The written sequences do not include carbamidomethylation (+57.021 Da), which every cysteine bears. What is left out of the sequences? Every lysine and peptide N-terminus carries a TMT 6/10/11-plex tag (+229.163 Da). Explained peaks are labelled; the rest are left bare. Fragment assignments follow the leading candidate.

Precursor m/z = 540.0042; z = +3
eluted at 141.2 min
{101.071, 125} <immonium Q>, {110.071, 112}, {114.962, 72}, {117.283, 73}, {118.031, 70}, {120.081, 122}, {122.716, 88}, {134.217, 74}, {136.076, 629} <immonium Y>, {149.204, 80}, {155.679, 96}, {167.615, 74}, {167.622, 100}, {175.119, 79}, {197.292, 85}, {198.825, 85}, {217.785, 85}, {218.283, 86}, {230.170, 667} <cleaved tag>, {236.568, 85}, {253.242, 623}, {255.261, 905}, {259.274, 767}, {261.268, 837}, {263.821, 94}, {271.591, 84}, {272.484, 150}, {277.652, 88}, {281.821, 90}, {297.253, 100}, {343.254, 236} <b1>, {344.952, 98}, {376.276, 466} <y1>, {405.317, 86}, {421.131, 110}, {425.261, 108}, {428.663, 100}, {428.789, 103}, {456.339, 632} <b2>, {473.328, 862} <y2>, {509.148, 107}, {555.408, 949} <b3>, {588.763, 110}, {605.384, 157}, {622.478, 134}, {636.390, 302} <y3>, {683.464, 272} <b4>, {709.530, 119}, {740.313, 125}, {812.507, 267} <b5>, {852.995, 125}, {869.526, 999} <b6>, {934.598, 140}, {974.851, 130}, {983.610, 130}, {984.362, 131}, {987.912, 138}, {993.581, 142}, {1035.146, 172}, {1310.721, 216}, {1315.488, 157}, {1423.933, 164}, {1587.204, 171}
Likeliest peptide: ILVQEGIYPK
Estimated probability: 99%
Competing matches: nothing close
Calculated mass: 1616.9907 Da; Precursor error: +0.0 ppm; Share of listed intensity explained: 43%; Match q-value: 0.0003; Taxon: Mytilus galloprovincialis; Measured neutral mass: 1616.991 Da

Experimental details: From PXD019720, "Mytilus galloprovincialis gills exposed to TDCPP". The material is from Mytilus galloprovincialis. Experimental condition: run type: fraction series; material: gills; mixed conditions: control, solvent control (acetone) and TDCPP 10 µg/L at 7 and 28 days; extract: high pH reversed-phase peptide fraction; fraction: fraction 6. Proteins were digested with trypsin. Spectra from LTQ Orbitrap Elite.